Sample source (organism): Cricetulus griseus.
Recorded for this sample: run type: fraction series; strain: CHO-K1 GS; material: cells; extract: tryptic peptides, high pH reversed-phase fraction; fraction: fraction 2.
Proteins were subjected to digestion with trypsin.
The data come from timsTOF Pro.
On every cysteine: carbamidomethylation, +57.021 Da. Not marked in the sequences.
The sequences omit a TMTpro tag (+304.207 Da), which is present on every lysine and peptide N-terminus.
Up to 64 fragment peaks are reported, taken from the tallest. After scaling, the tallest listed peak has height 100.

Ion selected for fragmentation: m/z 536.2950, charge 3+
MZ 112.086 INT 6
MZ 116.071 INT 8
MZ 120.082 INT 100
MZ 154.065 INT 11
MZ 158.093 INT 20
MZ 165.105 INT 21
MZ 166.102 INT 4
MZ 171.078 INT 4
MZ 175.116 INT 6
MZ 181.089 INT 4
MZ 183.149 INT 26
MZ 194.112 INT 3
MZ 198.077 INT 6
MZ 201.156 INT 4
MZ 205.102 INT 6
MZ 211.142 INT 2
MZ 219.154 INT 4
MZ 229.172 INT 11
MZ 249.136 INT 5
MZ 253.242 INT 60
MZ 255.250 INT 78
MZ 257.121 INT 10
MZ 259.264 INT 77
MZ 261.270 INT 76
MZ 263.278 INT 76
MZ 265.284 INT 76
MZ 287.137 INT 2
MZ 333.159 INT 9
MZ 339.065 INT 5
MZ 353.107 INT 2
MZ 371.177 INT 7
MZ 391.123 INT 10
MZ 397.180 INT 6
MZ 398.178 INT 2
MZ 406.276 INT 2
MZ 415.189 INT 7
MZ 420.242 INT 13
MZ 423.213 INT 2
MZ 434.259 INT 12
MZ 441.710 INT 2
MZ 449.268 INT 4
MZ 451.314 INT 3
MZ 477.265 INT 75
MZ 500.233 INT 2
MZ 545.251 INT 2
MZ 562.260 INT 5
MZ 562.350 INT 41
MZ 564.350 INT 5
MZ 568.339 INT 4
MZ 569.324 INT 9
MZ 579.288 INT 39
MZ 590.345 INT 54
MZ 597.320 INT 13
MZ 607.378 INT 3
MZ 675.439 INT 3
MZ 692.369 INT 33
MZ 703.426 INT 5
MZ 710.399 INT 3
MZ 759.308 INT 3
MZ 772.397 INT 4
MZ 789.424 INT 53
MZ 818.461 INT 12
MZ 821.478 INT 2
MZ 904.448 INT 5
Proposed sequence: DGLIDPIFQER - near certain, 99%
Elemental formula: C66[13C]7H116N16[15N]2O22 | Monoisotopic mass: 1605.8687 Da | Precursor error: -3.4 ppm | Cleavages seen: 8 of 10 | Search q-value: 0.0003 | From protein: Alpha-L-fucosidase (Fuca1, G3HMV7) | Position in protein: 340-350 | Observed mass: 1605.863 Da | Order taken from the database: F8-E10
Identified fragments:
MZ 112.086 INT 6 <Imm-R-NH3>
MZ 116.071 INT 8 <?>
MZ 120.082 INT 100 <Imm-F>
MZ 154.065 INT 11 <?>
MZ 158.093 INT 20 <y1-NH3>
MZ 165.105 INT 21 <?>
MZ 166.102 INT 4 <?>
MZ 171.078 INT 4 <?>
MZ 175.116 INT 6 <y1>
MZ 181.089 INT 4 <?>
MZ 183.149 INT 26 <internal PI-CO>
MZ 194.112 INT 3 <?>
MZ 198.077 INT 6 <?>
MZ 201.156 INT 4 <?>
MZ 205.102 INT 6 <?>
MZ 211.142 INT 2 <internal PI>
MZ 219.154 INT 4 <?>
MZ 229.172 INT 11 <?>
MZ 249.136 INT 5 <?>
MZ 253.242 INT 60 <?>
MZ 255.250 INT 78 <?>
MZ 257.121 INT 10 <?>
MZ 259.264 INT 77 <?>
MZ 261.270 INT 76 <?>
MZ 263.278 INT 76 <?>
MZ 265.284 INT 76 <?>
MZ 287.137 INT 2 <y2-NH3>
MZ 333.159 INT 9 <?>
MZ 339.065 INT 5 <?>
MZ 353.107 INT 2 <?>
MZ 371.177 INT 7 <?>
MZ 391.123 INT 10 <?>
MZ 397.180 INT 6 <?>
MZ 398.178 INT 2 <?>
MZ 406.276 INT 2 <?>
MZ 415.189 INT 7 <y3-NH3>
MZ 420.242 INT 13 <b1>
MZ 423.213 INT 2 <?>
MZ 434.259 INT 12 <?>
MZ 441.710 INT 2 <?>
MZ 449.268 INT 4 <a2>
MZ 451.314 INT 3 <?>
MZ 477.265 INT 75 <b2>
MZ 500.233 INT 2 <?>
MZ 545.251 INT 2 <?>
MZ 562.260 INT 5 <y4-NH3>
MZ 562.350 INT 41 <a3>
MZ 564.350 INT 5 <?>
MZ 568.339 INT 4 <?>
MZ 569.324 INT 9 <?>
MZ 579.288 INT 39 <y4>
MZ 590.345 INT 54 <b3>
MZ 597.320 INT 13 <?>
MZ 607.378 INT 3 <?>
MZ 675.439 INT 3 <a4>
MZ 692.369 INT 33 <y5>
MZ 703.426 INT 5 <b4>
MZ 710.399 INT 3 <?>
MZ 759.308 INT 3 <?>
MZ 772.397 INT 4 <y6-NH3>
MZ 789.424 INT 53 <y6>
MZ 818.461 INT 12 <b5>
MZ 821.478 INT 2 <?>
MZ 904.448 INT 5 <y7>